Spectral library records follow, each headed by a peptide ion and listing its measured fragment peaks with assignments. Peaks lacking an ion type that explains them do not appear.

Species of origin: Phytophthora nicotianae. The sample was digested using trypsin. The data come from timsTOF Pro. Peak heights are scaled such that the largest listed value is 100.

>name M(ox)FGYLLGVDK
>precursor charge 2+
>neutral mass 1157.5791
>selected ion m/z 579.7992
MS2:
- [262.139,5] [y2]
- [267.118,12] [a2]
- [385.208,3] [int. LGVD]
- [418.231,21] [y4]
- [515.199,11] [b4]
- [531.314,22] [y5]
- [644.399,36] [y6]
- [713.370,6] [a6]
- [734.393,7] [b7-CH4SO]
- [741.369,3] [b6]
- [807.467,38] [y7]
- [864.485,100] [y8]
- [897.449,4] [b8]
- [1011.555,34] [y9]
Reliability: 0.99